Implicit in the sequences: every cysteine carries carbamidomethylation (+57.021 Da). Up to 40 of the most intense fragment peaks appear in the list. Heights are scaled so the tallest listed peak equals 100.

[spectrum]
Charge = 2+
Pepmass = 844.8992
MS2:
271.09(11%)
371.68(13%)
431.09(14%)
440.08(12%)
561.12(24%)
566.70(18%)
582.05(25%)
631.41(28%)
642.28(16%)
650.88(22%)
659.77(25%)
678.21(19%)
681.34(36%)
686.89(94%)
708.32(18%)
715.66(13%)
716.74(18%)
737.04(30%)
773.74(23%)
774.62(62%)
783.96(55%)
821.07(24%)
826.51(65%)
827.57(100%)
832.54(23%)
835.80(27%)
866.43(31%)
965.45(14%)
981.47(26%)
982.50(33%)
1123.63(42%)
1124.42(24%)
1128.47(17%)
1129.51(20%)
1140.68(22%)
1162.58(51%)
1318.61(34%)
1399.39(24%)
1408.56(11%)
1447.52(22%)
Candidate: AAVEW(+3.99)FDGKDFQGSK [90%]
Modifications: oxidation to kynurenine on W5
Formula: C76H109N19O25
Monoisotopic mass: 1687.7842 Da
Mass error: -0.2 ppm
Bond coverage: 8 of 14
Protein match: RNA-binding protein EWS (EWSR1, Q01844)
Residues: 425-439
Taxon: Homo sapiens
Order not fixed by the main ion series: G8-K9, F11-K15
Fragment assignments:
ion	m/z
y6	681.34
y8	866.43
y9	981.47
y10	1128.47
y11	1318.61
y11²⁺	659.77
y12	1447.52
y13²⁺	773.74
b6	708.32
b10	1123.63
y11-H2O²⁺	650.88
precursor-H2O²⁺	835.80

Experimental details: Biological source: Homo sapiens. Sample details: strain: MCF-7; material: cells; extract: immunoprecipitate, in-gel trypsin digest. The proteins were cleaved with trypsin. Low-resolution MS/MS; allow 0.5 m/z on fragment masses.